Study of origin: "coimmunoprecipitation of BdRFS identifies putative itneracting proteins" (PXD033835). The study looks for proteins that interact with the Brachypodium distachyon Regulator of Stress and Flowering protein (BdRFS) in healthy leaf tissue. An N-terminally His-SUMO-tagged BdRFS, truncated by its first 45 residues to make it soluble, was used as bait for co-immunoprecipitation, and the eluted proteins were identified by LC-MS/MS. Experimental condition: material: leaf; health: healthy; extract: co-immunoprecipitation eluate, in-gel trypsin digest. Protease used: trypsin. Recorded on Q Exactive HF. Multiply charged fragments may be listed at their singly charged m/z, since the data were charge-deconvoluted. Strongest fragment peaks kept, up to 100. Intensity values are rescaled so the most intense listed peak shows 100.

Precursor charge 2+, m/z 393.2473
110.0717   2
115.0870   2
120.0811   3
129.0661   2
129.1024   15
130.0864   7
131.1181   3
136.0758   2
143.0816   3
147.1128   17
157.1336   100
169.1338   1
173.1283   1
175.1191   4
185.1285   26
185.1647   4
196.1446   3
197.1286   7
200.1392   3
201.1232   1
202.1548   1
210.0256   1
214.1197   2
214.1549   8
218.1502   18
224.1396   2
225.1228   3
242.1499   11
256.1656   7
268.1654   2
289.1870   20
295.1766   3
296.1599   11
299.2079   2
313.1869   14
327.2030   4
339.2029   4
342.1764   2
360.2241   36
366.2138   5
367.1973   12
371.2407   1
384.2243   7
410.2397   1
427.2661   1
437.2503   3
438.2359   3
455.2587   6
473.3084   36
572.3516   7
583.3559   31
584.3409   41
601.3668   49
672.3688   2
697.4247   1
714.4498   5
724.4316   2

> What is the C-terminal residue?
K, that is, lysine.

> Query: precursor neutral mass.
784.480 Da; that is (m/z − 1.00728) times 2.

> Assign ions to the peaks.
147.1128 = y1, 218.1502 = y2, 289.1870 = y3, 360.2241 = y4, 473.3084 = y5, 601.3668 = y6, 185.1285 = b2, 313.1869 = b3, 129.1024 = y1-H2O, 130.0864 = y1-NH3, 200.1392 = y2-H2O, 201.1232 = y2-NH3, 584.3409 = y6-NH3, 295.1766 = b3-H2O, 296.1599 = b3-NH3, 157.1336 = a2, 115.0870 = internal-AA-CO, 143.0816 = internal-AA, 214.1197 = internal-AAA, 214.1549 = internal-QL-CO, 242.1499 = internal-QL, 256.1656 = internal-LAA, 327.2030 = internal-LAAA, 384.2243 = internal-AQLA

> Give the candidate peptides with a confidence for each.
LAQLAAAK 0.90; or ALQLAAAK 0.10
These differ by one swap of neighbours.

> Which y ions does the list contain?
y1, y2, y3, y4, y5 and y6.